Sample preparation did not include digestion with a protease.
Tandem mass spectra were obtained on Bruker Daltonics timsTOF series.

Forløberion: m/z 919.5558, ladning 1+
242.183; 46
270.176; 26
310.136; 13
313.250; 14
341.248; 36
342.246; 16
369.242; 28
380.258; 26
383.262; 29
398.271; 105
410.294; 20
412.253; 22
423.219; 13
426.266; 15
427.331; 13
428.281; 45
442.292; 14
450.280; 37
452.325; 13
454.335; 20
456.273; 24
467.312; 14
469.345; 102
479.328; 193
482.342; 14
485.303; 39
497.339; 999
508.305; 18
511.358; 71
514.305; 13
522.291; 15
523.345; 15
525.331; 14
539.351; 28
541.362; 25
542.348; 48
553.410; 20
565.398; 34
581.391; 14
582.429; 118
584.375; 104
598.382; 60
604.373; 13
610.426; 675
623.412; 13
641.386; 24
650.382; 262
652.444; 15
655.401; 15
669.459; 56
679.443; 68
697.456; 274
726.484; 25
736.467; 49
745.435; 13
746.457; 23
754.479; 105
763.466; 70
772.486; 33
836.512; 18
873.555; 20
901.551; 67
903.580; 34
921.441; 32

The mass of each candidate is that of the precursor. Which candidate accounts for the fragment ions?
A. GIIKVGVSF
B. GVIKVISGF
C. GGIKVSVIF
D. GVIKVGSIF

GVIKVISGF (B). b and y ions matched in the spectrum: 2 for A, 11 for B, 3 for C and 9 for D.

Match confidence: firm
Fragment matches: a3 242.18, b3 270.18, y3 310.14, internal-VIK 341.25, internal-VIK isotope 342.25, b4-H2O 380.26, b4 398.27, y4 423.22, internal-KVIS 428.28, internal-IKVI 454.34, a5 469.35, b5-H2O 479.33, b5 497.34, y5 522.29, a6 582.43, b6 610.43, y6 650.38, a7 669.46, b7-H2O 679.44, b7 697.46, a8 726.48, b8-H2O 736.47, b8 754.48, y7 763.47, p-H2O 901.55